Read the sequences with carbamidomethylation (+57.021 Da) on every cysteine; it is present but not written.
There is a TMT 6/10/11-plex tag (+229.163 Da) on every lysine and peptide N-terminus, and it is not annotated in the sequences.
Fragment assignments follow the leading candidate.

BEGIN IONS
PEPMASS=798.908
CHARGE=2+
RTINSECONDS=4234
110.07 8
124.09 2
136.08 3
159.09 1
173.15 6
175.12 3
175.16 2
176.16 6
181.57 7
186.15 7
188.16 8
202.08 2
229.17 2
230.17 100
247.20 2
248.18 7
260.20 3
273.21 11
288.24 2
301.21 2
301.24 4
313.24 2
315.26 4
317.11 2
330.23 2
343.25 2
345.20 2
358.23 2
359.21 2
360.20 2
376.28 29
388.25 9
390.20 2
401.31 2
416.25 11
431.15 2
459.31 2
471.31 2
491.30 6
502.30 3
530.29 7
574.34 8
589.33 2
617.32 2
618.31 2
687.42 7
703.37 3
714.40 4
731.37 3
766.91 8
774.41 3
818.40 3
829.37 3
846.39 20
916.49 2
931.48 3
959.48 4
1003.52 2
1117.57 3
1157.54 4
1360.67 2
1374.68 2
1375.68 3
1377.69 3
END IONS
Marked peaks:
| m/z | ion |
|---|---|
| 159.09 | W immonium |
| 230.17 | whole tag |
| 317.11 | SND internal |
| 376.28 | y1 |
| 388.25 | a1 |
| 416.25 | b1 |
| 431.15 | NSND internal |
| 491.30 | y2 |
| 502.30 | a2 |
| 530.29 | b2 |
| 574.34 | y3-CH4SO |
| 589.33 | a3 |
| 617.32 | b3 |
| 687.42 | y4-CH4SO |
| 703.37 | a4 |
| 731.37 | b4 |
| 766.91 | parent-CH4SO^2+ |
| 818.40 | a5 |
| 829.37 | b5-NH3 |
| 846.39 | b5 |
| 916.49 | y6-CH4SO |
| 931.48 | a6 |
| 959.48 | b6 |
| 1003.52 | y7-CH4SO |
| 1117.57 | y8-CH4SO |
| 1157.54 | b8-CH4SO |
Top candidate: WNSNDLM[+15.9949]DK (very high)
Elemental formula: C63[13C]8H111N15[15N]2O22S
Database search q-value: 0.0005
Protein's organism: Mus musculus

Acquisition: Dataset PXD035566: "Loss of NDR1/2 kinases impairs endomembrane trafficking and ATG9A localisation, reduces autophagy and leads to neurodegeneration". The specimen is from Mus musculus. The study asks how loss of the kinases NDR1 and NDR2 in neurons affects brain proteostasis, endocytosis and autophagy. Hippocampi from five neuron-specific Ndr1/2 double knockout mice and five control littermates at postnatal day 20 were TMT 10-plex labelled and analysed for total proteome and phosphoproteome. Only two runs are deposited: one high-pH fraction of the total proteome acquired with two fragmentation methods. Experimental condition: strain: C57BL/6J background; material: hippocampus; time: postnatal day 20; extract: total proteome (phospho-enrichment flow-through), high-pH reversed-phase fraction; tmt mix: 5 control and 5 Ndr1/2 double knockout hippocampi; fraction: high-pH fraction 4. Proteolytic enzyme: trypsin. Instrument used: Orbitrap Eclipse. Fragmentation used: HCD.